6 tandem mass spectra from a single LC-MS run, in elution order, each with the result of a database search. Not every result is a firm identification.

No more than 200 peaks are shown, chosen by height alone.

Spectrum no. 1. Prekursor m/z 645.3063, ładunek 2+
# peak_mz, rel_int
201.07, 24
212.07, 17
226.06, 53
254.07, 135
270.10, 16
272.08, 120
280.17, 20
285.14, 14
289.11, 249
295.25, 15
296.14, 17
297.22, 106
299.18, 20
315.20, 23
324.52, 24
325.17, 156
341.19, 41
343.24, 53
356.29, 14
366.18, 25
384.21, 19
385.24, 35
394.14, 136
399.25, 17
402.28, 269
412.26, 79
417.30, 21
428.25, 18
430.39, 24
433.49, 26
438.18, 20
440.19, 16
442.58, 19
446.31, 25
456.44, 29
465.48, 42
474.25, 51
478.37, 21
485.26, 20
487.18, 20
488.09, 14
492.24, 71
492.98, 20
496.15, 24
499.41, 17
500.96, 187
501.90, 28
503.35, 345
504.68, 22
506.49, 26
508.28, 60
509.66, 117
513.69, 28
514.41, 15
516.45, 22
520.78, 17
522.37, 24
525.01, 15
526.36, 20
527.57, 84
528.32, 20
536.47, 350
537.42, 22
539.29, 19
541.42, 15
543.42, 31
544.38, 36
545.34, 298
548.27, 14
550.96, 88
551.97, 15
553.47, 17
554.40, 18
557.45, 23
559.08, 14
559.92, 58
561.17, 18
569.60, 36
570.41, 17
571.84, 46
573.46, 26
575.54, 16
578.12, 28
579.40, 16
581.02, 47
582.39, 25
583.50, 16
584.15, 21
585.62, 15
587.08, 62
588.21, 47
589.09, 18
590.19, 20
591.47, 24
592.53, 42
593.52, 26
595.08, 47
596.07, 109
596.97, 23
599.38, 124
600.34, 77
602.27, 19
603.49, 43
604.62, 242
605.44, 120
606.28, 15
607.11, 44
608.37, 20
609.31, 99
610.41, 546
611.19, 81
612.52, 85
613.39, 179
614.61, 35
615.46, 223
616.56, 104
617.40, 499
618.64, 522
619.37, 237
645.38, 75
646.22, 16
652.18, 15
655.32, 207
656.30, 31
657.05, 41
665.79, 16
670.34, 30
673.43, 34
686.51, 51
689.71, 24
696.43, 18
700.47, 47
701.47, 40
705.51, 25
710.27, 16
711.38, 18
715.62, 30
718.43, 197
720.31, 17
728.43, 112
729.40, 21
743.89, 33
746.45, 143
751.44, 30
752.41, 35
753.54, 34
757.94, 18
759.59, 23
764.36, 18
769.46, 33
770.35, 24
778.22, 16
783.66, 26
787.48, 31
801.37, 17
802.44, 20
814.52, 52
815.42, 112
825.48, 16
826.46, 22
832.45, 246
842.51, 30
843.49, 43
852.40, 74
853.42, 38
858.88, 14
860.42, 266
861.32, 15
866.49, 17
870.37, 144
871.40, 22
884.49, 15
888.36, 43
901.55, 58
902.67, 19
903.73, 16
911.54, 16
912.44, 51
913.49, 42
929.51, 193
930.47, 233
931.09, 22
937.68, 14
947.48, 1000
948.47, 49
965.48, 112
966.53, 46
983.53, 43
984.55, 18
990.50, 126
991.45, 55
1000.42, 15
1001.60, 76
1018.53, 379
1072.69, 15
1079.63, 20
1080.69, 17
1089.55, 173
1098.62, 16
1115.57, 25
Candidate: EAAASNT[Formyl]NTLNR [low, 60%]; alternatively EAAAS[Formyl]NTNTLNR [very low, 25%]
The site of the modification is ambiguous.
Peaks accounted for (first sequence): y(2) = 289.11, y(3) = 402.28, y(4) = 503.35, y(5) = 617.40, y(6) = 746.45, y(7) = 860.42, y(8) = 947.48, y(9) = 1018.53, y(10) = 1089.55, y(10)++ = 545.34, b(2) = 201.07, b(3) = 272.08, b(4) = 343.24, b(9) = 888.36, b(11) = 1115.57, y(3)-NH3 = 385.24, y(5)-H2O = 599.38, y(6)-H2O = 728.43, y(8)-H2O = 929.51, y(8)-NH3 = 930.47, y(10)-H2O++ = 536.47, b(3)-H2O = 254.07, b(4)-H2O = 325.17, b(5)-H2O = 412.26, b(7)-H2O = 655.32, b(9)-H2O = 870.37, b(10)-H2O = 983.53, a(4) = 315.20, y(7) isotope = 861.32, y(8) isotope = 948.47

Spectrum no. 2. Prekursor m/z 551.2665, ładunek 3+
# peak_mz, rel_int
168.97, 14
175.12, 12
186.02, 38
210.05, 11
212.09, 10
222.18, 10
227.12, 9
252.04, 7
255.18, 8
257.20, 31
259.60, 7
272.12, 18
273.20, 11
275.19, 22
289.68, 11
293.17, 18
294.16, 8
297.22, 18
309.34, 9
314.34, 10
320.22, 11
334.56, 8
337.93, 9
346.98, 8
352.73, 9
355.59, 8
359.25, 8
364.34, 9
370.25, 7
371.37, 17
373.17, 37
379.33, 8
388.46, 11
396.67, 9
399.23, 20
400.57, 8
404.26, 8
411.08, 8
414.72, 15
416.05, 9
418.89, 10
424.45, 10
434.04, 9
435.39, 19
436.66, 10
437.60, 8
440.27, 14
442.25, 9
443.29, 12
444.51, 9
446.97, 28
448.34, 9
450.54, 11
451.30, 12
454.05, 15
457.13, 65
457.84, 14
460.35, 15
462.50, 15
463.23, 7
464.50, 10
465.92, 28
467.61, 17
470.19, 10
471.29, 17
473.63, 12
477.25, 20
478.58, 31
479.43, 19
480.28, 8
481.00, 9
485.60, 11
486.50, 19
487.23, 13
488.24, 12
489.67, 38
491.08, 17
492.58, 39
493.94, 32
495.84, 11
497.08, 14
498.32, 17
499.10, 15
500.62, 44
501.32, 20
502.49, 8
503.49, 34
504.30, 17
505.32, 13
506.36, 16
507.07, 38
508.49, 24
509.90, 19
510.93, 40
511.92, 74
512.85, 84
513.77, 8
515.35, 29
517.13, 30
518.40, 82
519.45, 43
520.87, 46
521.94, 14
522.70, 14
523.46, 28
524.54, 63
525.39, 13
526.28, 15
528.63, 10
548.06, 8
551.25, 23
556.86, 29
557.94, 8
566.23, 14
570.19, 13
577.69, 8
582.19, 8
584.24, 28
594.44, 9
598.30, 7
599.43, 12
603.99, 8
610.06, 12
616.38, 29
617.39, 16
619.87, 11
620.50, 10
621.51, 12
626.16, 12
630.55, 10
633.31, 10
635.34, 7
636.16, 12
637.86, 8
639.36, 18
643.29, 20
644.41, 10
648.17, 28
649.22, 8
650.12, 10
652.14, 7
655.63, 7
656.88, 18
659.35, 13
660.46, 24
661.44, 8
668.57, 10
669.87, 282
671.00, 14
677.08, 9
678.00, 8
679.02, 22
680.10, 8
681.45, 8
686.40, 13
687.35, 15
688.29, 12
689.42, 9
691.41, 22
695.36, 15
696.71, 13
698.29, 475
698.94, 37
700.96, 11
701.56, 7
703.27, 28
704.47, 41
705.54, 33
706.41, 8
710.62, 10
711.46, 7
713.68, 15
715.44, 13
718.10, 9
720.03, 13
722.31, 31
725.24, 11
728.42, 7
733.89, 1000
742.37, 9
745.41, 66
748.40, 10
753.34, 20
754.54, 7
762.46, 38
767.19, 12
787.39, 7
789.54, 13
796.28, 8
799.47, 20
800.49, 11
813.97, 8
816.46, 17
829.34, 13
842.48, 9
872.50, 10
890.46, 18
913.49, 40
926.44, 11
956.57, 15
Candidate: GQAGPEGAAPAPEEDKK [high, 99%]
Peaks accounted for: y(2) = 275.19, y(6) = 745.41, y(8) = 913.49, y(11)++ = 556.86, y(13)++ = 669.87, y(14)++ = 698.29, y(15)++ = 733.89, b(2) = 186.02

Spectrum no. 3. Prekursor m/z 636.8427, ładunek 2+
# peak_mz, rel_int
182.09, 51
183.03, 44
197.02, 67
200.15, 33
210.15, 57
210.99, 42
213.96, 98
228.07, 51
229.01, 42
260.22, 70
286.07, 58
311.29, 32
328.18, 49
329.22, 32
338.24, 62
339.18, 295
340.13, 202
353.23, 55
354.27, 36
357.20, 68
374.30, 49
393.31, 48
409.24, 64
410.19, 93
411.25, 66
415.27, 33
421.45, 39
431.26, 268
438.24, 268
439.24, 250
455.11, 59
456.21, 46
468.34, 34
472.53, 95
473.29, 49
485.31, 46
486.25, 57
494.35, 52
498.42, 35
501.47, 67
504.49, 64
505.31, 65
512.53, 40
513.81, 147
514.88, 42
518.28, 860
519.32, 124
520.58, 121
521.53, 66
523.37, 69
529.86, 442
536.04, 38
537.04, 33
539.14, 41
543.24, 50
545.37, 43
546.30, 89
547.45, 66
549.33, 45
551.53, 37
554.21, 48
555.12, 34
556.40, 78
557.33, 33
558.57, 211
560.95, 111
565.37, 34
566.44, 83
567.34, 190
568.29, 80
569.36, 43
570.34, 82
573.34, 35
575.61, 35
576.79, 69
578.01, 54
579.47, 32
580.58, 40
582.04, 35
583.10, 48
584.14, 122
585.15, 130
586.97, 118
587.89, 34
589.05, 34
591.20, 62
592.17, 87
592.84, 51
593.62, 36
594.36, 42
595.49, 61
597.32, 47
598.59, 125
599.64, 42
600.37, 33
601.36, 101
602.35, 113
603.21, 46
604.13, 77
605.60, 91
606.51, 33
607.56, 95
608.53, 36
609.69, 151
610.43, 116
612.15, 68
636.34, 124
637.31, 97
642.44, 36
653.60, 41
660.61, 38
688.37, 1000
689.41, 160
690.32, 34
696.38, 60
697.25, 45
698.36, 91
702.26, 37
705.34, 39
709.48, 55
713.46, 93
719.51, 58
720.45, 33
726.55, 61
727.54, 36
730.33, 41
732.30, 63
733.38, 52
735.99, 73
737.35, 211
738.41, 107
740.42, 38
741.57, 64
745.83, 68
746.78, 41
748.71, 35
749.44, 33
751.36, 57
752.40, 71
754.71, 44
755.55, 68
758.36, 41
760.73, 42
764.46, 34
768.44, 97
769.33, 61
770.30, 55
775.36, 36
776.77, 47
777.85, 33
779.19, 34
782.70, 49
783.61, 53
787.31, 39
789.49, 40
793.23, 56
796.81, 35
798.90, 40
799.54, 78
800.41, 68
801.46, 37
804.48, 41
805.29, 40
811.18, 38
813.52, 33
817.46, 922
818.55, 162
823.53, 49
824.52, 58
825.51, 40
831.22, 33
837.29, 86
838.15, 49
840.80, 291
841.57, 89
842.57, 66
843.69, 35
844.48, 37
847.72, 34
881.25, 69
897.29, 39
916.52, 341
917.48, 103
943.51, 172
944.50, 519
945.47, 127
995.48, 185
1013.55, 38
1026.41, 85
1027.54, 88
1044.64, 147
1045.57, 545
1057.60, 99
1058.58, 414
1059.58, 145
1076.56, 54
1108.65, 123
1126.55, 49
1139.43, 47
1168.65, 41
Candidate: QVQ[Deamidated]VEGLSGNIK [medium, 75%]; alternatively Q[Deamidated]VQVEGLSGNIK [very low, 25%]
The site of the modification is ambiguous.
Peaks accounted for (first sequence): y(2) = 260.22, y(3) = 374.30, y(4) = 431.26, y(5) = 518.28, y(7) = 688.37, y(8) = 817.46, y(9) = 916.52, y(10) = 1045.57, b(2) = 228.07, b(5) = 585.15, b(10) = 1013.55, y(10)-H2O = 1027.54, b(2)-H2O = 210.15, b(3)-H2O = 339.18, b(4)-H2O = 438.24, b(5)-H2O = 567.34, b(7)-H2O = 737.35, b(10)-H2O = 995.48, b(11)-H2O = 1108.65, a(2) = 200.15, y(5) isotope = 519.32, y(7) isotope = 689.41, y(8) isotope = 818.55, y(9) isotope = 917.48

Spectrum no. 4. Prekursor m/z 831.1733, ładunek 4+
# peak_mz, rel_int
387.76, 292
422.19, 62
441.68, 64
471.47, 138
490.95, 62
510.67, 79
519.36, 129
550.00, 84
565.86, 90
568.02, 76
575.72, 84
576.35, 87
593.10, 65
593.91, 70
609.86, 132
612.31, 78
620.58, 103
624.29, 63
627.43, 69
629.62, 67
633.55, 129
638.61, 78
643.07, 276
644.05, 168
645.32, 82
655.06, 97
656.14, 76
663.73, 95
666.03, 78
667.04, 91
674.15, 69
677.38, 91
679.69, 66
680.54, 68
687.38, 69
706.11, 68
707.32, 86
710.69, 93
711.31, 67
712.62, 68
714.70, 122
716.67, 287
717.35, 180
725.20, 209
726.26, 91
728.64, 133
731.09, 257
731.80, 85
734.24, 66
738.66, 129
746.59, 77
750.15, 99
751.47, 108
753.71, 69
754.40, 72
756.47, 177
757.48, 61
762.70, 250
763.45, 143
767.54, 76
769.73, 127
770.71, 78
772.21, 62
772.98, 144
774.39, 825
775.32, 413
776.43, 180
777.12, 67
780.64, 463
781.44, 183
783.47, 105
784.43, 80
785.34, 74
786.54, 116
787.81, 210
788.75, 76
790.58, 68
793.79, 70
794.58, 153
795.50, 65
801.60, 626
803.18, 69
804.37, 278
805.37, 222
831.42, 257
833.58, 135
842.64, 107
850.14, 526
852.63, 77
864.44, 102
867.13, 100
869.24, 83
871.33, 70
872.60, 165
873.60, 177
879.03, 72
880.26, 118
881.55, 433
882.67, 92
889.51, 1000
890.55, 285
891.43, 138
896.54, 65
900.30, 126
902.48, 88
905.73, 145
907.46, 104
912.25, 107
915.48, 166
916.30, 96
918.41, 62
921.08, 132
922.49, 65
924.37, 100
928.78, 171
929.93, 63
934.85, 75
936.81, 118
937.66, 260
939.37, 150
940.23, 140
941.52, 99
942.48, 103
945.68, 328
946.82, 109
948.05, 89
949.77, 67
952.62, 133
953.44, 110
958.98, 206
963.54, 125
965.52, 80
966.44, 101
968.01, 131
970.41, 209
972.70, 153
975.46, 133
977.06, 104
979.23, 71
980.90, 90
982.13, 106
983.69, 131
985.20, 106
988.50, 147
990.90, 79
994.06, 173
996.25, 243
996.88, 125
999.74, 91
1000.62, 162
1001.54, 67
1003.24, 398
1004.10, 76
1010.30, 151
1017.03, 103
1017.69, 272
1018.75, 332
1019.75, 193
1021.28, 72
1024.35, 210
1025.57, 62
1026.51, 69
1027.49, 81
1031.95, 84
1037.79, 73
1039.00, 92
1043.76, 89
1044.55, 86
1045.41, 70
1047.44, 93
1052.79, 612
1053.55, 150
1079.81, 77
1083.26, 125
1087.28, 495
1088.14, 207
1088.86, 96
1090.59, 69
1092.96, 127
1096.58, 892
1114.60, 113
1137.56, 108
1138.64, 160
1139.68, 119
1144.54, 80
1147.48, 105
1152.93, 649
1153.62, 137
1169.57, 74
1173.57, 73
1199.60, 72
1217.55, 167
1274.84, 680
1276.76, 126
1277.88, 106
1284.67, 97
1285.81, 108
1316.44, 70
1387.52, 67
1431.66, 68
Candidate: VSEGPRPFAPVFFQSDDKVSLQDPSALATSK via the M+1 peak [low, 50%]; alternatively VSEGPRPFAPVFFQ[Deamidated]SDDKVSLQDPSALATSK [very low, 15%]; alternatively other [very low, 35%]
Peaks accounted for (first sequence): y(5) = 519.36, y(7) = 677.38, y(8) = 774.39, y(9) = 889.51, y(10) = 1017.69, y(18)++ = 945.68, y(19)++ = 1018.75, b(9) = 941.52, b(11) = 1137.56, b(12) = 1284.67, b(13) = 1431.66, b(18)++ = 1003.24, b(19)++ = 1052.79, b(21)++ = 1152.93, b(23)+++ = 850.14, b(20)-H2O++ = 1087.28, y(15)++ or b(14)++ = 780.64, y(17)++ or b(16)++ = 881.55, y(8) isotope = 775.32, y(9) isotope = 890.55

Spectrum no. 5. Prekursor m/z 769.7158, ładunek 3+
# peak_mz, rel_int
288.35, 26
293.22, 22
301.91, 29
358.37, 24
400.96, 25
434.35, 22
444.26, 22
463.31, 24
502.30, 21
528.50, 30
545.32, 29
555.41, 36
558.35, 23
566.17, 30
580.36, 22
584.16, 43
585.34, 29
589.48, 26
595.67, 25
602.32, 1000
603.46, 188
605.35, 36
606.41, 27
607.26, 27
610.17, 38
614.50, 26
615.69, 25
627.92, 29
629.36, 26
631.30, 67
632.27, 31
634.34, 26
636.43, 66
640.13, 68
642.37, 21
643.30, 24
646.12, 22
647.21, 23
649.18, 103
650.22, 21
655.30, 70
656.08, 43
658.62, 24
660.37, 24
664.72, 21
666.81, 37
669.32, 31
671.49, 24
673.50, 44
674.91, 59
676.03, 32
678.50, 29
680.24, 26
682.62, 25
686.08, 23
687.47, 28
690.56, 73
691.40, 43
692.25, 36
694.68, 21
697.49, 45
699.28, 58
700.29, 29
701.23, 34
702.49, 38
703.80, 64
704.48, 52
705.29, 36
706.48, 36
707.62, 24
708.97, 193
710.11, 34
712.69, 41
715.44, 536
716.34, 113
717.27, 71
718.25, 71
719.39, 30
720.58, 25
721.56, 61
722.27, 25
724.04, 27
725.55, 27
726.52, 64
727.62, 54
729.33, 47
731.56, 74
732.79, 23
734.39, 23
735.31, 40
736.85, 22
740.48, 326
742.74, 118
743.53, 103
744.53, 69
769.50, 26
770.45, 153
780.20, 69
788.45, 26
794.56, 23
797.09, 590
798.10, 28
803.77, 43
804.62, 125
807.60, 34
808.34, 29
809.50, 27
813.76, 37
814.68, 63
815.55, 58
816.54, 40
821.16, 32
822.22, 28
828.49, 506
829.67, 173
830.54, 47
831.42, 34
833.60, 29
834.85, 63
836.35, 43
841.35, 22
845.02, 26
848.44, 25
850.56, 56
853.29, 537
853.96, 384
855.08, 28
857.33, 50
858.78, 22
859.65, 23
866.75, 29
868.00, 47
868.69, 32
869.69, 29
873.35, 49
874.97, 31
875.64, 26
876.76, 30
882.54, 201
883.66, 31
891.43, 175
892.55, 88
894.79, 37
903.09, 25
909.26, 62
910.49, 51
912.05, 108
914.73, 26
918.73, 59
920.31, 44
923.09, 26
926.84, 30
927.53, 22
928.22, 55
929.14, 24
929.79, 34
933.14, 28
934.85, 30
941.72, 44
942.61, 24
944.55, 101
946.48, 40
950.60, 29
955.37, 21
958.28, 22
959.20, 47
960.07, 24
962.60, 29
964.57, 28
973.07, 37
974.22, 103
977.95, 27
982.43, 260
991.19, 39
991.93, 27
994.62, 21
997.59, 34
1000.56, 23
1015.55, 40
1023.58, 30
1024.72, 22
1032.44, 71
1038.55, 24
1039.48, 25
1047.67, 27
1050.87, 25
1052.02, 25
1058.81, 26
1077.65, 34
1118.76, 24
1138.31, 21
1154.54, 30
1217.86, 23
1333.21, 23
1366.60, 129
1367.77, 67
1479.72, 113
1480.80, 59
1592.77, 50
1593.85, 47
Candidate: VYEGSILEADC[Propionamide]DILIPAASEK [low, 40%]; alternatively other [low, 60%]
Peaks accounted for: y(6) = 602.32, y(7) = 715.44, y(8) = 828.49, y(13)++ = 708.97, b(6) = 649.18, b(8) = 891.43, b(12) = 1366.60, b(13) = 1479.72, b(13)++ = 740.48, b(14) = 1592.77, b(14)++ = 797.09, b(15)++ = 853.29, b(9)-H2O = 944.55, y(6) isotope = 603.46, b(6) isotope = 650.22, y(7) isotope = 716.34, y(8) isotope = 829.67, b(8) isotope = 892.55, b(12) isotope = 1367.77, b(13) isotope = 1480.80, b(14) isotope = 1593.85

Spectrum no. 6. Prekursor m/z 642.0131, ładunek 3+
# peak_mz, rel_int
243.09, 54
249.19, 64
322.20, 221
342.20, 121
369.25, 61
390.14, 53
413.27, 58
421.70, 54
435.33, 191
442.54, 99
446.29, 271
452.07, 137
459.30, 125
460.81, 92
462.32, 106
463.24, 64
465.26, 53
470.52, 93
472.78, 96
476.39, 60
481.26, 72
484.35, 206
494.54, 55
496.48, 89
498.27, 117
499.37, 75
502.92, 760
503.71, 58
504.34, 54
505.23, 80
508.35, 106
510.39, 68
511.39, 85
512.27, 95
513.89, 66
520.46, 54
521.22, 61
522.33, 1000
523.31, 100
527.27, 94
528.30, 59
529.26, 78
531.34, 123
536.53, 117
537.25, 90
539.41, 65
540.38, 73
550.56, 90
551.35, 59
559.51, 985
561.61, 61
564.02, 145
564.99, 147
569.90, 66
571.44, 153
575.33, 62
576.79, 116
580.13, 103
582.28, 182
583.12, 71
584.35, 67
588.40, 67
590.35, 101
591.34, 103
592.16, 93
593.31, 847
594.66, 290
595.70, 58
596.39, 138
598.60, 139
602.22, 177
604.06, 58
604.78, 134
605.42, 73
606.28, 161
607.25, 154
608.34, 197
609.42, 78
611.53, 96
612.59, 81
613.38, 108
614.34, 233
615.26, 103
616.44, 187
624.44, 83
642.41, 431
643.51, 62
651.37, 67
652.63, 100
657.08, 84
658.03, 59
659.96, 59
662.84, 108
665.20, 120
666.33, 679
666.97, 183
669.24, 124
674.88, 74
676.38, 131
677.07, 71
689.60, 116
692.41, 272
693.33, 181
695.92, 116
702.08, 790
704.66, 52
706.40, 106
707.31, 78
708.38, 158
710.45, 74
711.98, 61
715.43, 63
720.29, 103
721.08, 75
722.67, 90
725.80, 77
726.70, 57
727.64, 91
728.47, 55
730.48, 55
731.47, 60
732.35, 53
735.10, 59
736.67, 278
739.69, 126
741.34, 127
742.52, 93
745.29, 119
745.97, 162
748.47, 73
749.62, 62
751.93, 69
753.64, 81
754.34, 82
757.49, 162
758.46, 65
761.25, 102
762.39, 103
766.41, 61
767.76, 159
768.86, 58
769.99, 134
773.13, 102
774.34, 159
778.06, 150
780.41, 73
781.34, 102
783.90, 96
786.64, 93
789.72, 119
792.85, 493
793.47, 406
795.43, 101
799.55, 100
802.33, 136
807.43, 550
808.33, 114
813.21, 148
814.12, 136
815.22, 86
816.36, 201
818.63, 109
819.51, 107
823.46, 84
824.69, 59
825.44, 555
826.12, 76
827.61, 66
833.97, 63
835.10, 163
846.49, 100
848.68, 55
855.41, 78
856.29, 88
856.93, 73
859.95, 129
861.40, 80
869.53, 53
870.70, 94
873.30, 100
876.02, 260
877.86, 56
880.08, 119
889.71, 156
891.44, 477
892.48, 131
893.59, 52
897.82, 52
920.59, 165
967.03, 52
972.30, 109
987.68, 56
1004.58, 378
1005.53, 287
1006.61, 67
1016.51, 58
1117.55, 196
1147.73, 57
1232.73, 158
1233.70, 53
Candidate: [Formyl]-LGQHIENALLDVASLFR [medium, 80%]; alternatively other [very low, 20%]
Peaks accounted for: y(2) = 322.20, y(3) = 435.33, y(4) = 522.33, y(5) = 593.31, y(6) = 692.41, y(7) = 807.43, y(8) = 920.59, y(8)++ = 460.81, y(14)++ = 799.55, b(6) = 706.40, b(8) = 891.44, b(9) = 1004.58, b(9)++ = 502.92, b(10) = 1117.55, b(10)++ = 559.51, b(11) = 1232.73, b(12)++ = 666.33, b(13)++ = 702.08, y(4)-H2O = 504.34, y(4)-NH3 = 505.23, y(5)-H2O = 575.33, b(8)++ or b(4)-H2O = 446.29, y(4) isotope = 523.31, y(7) isotope = 808.33, b(8) isotope = 892.48, b(9) isotope = 1005.53, b(11) isotope = 1233.70

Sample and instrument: Species in the dataset: Mus musculus and Rattus norvegicus. Sample conditions: method: Orbitrap Elite, nanoLC-MS/MS, CID top-10, positive; genotype: Noelin-1/2/3 triple knockout; treatment: affinity purification with anti-GluA1-4 antibody mix. enzyme=trypsin. These are CID spectra. The fragment scans are low resolution (about ±0.5 m/z).